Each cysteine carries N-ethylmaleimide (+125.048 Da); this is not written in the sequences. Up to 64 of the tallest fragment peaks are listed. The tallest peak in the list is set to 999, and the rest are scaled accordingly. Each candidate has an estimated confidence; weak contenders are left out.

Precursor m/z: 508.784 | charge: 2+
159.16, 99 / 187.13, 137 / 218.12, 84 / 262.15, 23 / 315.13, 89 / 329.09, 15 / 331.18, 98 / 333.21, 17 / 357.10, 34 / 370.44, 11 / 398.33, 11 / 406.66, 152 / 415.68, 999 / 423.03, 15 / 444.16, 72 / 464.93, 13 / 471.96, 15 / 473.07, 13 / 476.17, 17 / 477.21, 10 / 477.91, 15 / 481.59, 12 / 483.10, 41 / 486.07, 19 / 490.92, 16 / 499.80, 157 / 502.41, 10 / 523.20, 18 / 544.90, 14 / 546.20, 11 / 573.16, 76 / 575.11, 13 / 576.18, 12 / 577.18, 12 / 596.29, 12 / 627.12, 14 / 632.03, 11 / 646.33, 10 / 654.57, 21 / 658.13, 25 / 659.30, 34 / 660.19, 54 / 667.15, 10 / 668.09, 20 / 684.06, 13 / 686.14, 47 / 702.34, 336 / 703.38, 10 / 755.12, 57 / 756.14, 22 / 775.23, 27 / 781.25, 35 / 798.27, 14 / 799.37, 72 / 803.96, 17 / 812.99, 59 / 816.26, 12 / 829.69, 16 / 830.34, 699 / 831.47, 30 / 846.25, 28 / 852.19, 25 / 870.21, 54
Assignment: SVQEEIIAK 99%
Modified residues: none
Monoisotopic mass: 1015.5550 Da
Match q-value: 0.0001
Neutral mass: 1015.553 Da
Interpreted peaks: 218.12 y2 | 331.18 y3 | 702.34 y6 | 830.34 y7 | 415.68 y7(2+) | 187.13 b2 | 315.13 b3 | 573.16 b5 | 686.14 b6 | 799.37 b7 | 406.66 y7-18(2+) | 159.16 a2 | 499.80 precursor-18(2+) | 703.38 y6 iso1 | 831.47 y7 iso1

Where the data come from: Protein digestion was performed with trypsin. Fragmentation: CID; instrument: Orbitrap Fusion Lumos. Fragment m/z values are accurate only to about 0.5.